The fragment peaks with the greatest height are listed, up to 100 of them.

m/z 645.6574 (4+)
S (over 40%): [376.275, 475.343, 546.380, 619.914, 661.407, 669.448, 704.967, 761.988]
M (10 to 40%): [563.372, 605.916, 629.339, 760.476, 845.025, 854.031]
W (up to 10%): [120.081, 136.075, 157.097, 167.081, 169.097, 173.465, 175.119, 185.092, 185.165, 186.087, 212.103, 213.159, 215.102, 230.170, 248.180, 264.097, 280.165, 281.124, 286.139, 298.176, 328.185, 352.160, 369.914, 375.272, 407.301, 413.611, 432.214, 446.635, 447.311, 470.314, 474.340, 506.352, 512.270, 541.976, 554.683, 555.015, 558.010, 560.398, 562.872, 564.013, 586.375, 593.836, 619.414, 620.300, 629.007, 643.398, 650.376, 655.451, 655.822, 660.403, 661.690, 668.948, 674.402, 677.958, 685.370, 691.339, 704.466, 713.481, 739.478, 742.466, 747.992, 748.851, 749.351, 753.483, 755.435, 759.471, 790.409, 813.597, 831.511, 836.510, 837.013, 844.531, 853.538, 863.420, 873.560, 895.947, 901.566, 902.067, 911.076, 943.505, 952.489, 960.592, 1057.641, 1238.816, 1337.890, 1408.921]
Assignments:
* 376.275 = y1 +K(+229.16)
* 475.343 = y2 +V
* 546.380 = y3 +A
* 661.407 = y4 +D
* 760.476 = y5 +V
* 873.560 = y6 +L
* 960.592 = y7 +S
* 1057.641 = y8 +P
* 813.597 = b3 +(+229.16)-IK(+229.16)L
* 407.301 = b3^2
* 506.352 = b5^2 +PT
* 563.372 = b6^2 +N
* 1238.816 = b7 +I
* 619.914 = b7^2
* 1337.890 = b8 +V
* 669.448 = b8^2
* 1408.921 = b9 +A
* 704.967 = b9^2
* 761.988 = b10^2 +N
* 854.031 = b12^2 +PS
* 643.398 = y4-H2O
* 742.466 = y5-H2O
* 447.311 = b4-NH3^2
* 845.025 = b12-H2O^2
* 901.566 = b13-H2O^2
* 902.067 = b13-NH3^2
* 157.097 = internal PS-CO
* 167.081 = internal PS-H2O
* 185.092 = internal PS
* 185.165 = internal IV-CO
* 186.087 = internal AN
* 212.103 = internal NP
* 213.159 = internal IV
* 215.102 = internal VD
* 280.165 = internal PSL-H2O
* 286.139 = internal VDA
* 298.176 = internal PSL
* 328.185 = internal LVD
* 512.270 = internal PSLVD
* 230.170 = intact tag
Candidate sequences:
1. (+229.16)-IK(+229.16)LPTNIVANPSLVDAVK(+229.16) | very high
Mods: a TMT 6/10/11-plex tag on the N-terminus, a TMT 6/10/11-plex tag on K2 and a TMT 6/10/11-plex tag on K18
Chemical formula: C110[13C]12H210N25[15N]3O31
Error: -1.0 ppm
Explained intensity: 76%
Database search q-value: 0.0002
Source protein: Glycerol-3-phosphate dehydrogenase [NAD(+)] (CTHT_0056030, G0SC59)
Organism: Chaetomium thermophilum
Order not fixed by the main ion series: I1-L3, P4-T5

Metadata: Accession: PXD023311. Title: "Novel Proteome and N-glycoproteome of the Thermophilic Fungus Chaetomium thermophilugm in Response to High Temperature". Source species: Thermochaetoides thermophila. Sample conditions: strain: CGMCC 3.17990; material: mycelium; medium: CCM medium; time: 3 days growth; temperature: 30, 50 and 55 °C mixed in one TMT set; fraction: 10. Digestion of the proteins employed trypsin. MS2 spectra: HCD, acquired on Q Exactive Plus.